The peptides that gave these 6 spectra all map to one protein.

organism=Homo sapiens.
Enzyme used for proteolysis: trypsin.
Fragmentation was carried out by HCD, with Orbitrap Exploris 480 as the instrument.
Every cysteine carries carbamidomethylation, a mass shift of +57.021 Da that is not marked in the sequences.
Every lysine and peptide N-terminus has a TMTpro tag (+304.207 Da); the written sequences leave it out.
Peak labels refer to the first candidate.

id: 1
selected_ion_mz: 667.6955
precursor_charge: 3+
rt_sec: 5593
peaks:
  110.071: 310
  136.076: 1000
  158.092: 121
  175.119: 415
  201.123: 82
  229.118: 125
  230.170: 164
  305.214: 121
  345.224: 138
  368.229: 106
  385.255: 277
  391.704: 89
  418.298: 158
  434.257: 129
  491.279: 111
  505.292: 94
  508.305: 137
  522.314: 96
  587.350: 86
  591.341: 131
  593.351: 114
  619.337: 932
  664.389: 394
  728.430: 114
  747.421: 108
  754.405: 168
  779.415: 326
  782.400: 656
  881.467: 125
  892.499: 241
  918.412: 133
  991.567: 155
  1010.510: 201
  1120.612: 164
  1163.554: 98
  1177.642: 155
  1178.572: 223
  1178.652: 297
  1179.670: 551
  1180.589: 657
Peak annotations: 136.08: imm Y; 619.34: b3; 782.40: b4; 175.12: y1; 664.39: y6; 779.42: y7; 110.07: imm H; 385.26: y3; 892.50: y8; 1010.51: b6; 754.41: a4; 1120.61: y10; 991.57: y9; 591.34: a3; 434.26: b1; 229.12: internal-VE; 881.47: b5; 158.09: y1-NH3; 305.21: tag ion; 593.35: y5; 491.28: b2; 368.23: y3-NH3; 522.31: y4; 505.29: y4-NH3; 201.12: internal-VE-CO
Candidates, best first:
1. EGQYVEVLDAAHPLR - confident, 99%

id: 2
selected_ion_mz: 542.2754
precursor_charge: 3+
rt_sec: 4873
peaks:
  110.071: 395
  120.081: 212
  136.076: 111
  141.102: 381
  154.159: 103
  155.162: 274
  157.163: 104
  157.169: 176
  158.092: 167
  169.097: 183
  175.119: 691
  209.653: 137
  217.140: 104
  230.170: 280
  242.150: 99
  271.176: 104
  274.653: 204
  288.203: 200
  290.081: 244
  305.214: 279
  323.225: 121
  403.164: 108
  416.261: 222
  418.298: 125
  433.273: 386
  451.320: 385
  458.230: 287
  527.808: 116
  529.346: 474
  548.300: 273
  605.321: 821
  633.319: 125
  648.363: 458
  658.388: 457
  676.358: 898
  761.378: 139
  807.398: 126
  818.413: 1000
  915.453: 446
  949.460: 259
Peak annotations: 818.41: y6; 676.36: b4; 605.32: b3; 175.12: y1; 529.35: y4; 648.36: a4; 658.39: y5; 433.27: b1; 305.21: tag ion; 548.30: b2; 949.46: y7; 290.08: internal-CE; 416.26: y3; 288.20: y2; 158.09: y1-NH3; 807.40: b5; 403.16: internal-CEL; 271.18: y2-NH3; 242.15: internal-LQ
Candidates, best first:
1. QDGAMCELQIR - confident, 99%

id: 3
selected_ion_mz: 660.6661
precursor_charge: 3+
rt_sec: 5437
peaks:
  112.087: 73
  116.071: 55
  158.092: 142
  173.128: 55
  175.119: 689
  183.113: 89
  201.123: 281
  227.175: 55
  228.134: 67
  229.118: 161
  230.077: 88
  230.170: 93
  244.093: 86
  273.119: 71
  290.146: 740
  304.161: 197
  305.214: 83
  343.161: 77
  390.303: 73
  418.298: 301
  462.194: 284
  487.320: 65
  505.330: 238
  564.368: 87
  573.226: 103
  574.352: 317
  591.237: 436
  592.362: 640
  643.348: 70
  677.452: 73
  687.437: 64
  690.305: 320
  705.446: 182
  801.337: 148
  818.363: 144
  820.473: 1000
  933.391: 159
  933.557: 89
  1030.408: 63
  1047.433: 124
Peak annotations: 820.47: b5; 290.15: y2; 175.12: y1; 592.36: b3; 591.24: y5; 690.31: y6; 574.35: b3-H2O; 418.30: b1; 462.19: y4; 201.12: internal-SI; 505.33: b2; 705.45: b4; 229.12: internal-ID; 933.39: y8; 801.34: y7-NH3; 818.36: y7; 158.09: y1-NH3; 1047.43: y9; 573.23: y5-H2O; 933.56: b6; 183.11: internal-SI-H2O; 230.08: internal-ND; 564.37: a3; 244.09: internal-DQ; 305.21: tag ion; 343.16: internal-DLN; 112.09: imm R-NH3; 677.45: a4; 390.30: a1; 273.12: y2-NH3; 228.13: internal-LN; 487.32: b2-H2O; 687.44: b4-H2O; 1030.41: y9-NH3; 173.13: internal-SI-CO
Candidates, best first:
1. LSSIDLNDQVEGDDR - confident, 99%

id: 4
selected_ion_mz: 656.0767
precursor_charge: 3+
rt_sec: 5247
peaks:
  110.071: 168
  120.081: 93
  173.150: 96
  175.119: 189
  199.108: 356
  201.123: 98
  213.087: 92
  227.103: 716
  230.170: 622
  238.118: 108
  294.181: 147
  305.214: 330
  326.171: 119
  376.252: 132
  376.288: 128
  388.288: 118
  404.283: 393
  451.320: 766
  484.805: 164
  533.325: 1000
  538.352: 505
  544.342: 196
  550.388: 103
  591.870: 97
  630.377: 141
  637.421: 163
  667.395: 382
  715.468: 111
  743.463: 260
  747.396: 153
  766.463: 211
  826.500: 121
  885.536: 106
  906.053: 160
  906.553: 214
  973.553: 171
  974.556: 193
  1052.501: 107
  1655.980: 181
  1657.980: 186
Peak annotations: 451.32: y1; 305.21: tag ion; 484.81: b4(2+); 637.42: y3; 885.54: y5; 550.39: y2; 591.87: b6(2+); 120.08: imm F
Candidates, best first:
1. KGSSITFSVK - confident, 99%
Probable co-eluting peptide: VEPITEPEVESK, 3+, precursor 655.71. Ions: 533.33: b2; 538.35: y2; 630.38: b3; 667.40: y3; 743.46: b4; 766.46: y4; 973.55: b6

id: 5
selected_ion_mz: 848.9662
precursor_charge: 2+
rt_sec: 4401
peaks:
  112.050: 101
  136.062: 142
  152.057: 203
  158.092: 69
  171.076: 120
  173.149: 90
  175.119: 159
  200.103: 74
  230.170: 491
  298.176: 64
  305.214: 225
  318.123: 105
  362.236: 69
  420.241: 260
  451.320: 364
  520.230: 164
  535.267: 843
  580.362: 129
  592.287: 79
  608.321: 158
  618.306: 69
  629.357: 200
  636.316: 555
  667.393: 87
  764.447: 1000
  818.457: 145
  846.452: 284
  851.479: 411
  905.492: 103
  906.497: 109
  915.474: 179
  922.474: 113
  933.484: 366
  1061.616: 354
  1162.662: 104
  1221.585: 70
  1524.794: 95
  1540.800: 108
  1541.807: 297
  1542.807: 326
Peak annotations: 764.45: y4; 535.27: b2; 636.32: b3; 851.48: y5; 933.48: b6; 451.32: y1; 1061.62: y7; 846.45: b5; 420.24: b1; 305.21: tag ion; 915.47: b6-H2O; 608.32: a3; 818.46: a5; 580.36: y2; 906.50: a6+i; 1162.66: y8; 905.49: a6; 667.39: y3; 618.31: b3-H2O; 298.18: internal-PLS
Candidates, best first:
1. DDTPLSPSEK - confident, 99%

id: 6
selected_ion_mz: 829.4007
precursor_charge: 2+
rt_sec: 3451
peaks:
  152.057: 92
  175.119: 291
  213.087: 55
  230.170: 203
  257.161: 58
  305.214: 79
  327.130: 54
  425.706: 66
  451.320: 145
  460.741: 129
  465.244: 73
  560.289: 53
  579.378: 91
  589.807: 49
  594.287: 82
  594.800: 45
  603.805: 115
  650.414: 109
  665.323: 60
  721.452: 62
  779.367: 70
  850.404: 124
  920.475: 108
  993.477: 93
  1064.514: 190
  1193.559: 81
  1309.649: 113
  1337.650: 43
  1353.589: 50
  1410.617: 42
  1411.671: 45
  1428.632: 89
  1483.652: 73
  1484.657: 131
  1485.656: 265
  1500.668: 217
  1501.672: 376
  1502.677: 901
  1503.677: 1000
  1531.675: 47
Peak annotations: 175.12: y1; 1064.51: y11; 850.40: b6; 993.48: y10; 594.29: b2; 1193.56: y12; 305.21: tag ion; 465.24: b1; 779.37: b5; 665.32: b3; 257.16: y2-NH3
Candidates, best first:
1. CEAGGACSSSIVR - confident, 99%
Probable co-eluting peptide: ERNTDQASMPDNTAAQK, 3+, precursor 829.09. Ions: 451.32: y1; 579.38: y2; 650.41: y3; 721.45: y4; 920.48: b5; 1337.65: b9

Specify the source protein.
Obscurin (OBSCN, Q5VST9).